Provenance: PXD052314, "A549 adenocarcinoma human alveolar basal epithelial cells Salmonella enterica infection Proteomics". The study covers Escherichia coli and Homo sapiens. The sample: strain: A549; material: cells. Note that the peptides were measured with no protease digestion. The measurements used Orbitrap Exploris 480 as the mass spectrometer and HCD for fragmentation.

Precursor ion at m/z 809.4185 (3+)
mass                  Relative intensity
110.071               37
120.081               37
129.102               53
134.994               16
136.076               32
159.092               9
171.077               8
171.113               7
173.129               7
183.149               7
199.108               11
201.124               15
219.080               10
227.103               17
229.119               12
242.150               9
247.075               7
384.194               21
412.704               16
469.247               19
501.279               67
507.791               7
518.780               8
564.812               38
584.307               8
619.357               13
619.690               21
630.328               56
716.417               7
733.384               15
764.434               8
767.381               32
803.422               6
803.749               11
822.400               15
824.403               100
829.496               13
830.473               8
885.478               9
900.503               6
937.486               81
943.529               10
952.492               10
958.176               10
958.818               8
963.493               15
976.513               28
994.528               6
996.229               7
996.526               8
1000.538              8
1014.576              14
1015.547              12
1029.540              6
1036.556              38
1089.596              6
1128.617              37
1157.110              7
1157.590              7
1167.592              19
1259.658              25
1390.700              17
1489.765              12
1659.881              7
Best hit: IDAFRLINANMMVLGHEPRQT, 99%
Mods: none
Formula: C105H172N32O30S2
Theoretical neutral mass: 2425.2359 Da
Error: -0.9 ppm
Share of listed intensity explained: 69%
Cleavages seen: 12 of 20
Source protein: 26S proteasome non-ATPase regulatory subunit 14 (PSMD14, O00487)
Residues: 157-177
Order not shown by the fragments: I1-D2, A3-I7, P18-T21
Explained peaks: y4 501.279, y5 630.328, y6 767.381, y6++ 384.194, y7 824.403, y7++ 412.704, y8 937.486, y8++ 469.247, y9 1036.556, y9++ 518.780, y10 1167.592, y10++ 584.307, y19+++ 733.384, b2 229.119, b7 829.496, b8 943.529, b9 1014.576, b9++ 507.791, b10 1128.617, b10++ 564.812, b11 1259.658, b12 1390.700, b13 1489.765, b15 1659.881, b17++ 963.493, a2 201.124, prec-H2O+++ 803.422, prec-NH3+++ 803.749, LG internal 171.113, EP-CO internal 199.108, EP internal 227.103, immonium H 110.071, immonium F 120.081